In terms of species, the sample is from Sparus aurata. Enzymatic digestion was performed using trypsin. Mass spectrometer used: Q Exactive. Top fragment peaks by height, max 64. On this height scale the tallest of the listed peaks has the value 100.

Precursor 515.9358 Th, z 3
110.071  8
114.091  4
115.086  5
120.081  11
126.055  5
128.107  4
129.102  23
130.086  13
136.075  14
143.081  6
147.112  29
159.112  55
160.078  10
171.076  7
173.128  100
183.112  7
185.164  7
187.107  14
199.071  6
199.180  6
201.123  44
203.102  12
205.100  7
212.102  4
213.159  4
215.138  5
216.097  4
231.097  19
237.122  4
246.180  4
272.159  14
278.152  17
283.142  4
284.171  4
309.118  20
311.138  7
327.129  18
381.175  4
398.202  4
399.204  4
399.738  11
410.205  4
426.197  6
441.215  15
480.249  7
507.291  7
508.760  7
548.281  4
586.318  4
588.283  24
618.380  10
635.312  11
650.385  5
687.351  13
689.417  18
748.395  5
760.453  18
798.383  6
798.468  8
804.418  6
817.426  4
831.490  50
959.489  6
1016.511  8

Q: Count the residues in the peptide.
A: It has 14 residues.

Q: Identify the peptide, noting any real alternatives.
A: SVTELGPNLSYTHK
Conf.: 99%

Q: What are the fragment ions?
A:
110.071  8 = Imm-H
114.091  4 = ?
115.086  5 = ?
120.081  11 = ?
126.055  5 = ?
128.107  4 = ?
129.102  23 = y1-H2O
130.086  13 = y1-NH3
136.075  14 = Imm-Y
143.081  6 = ?
147.112  29 = y1
159.112  55 = a2
160.078  10 = ?
171.076  7 = ?
173.128  100 = ?
183.112  7 = ?
185.164  7 = ?
187.107  14 = b2
199.071  6 = ?
199.180  6 = ?
201.123  44 = ?
203.102  12 = ?
205.100  7 = ?
212.102  4 = ?
213.159  4 = ?
215.138  5 = ?
216.097  4 = ?
231.097  19 = ?
237.122  4 = ?
246.180  4 = ?
272.159  14 = ?
278.152  17 = ?
283.142  4 = ?
284.171  4 = y2
309.118  20 = ?
311.138  7 = ?
327.129  18 = ?
381.175  4 = ?
398.202  4 = ?
399.204  4 = ?
399.738  11 = ?
410.205  4 = ?
426.197  6 = ?
441.215  15 = ?
480.249  7 = y8 2+
507.291  7 = ?
508.760  7 = y9 2+
548.281  4 = y4
586.318  4 = ?
588.283  24 = ?
618.380  10 = ?
635.312  11 = y5
650.385  5 = ?
687.351  13 = ?
689.417  18 = ?
748.395  5 = y6
760.453  18 = ?
798.383  6 = ?
798.468  8 = ?
804.418  6 = ?
817.426  4 = ?
831.490  50 = ?
959.489  6 = y8
1016.511  8 = y9

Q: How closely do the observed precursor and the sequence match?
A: +1.4 ppm, based on a calculated m/z of 515.9351.

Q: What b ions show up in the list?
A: b2.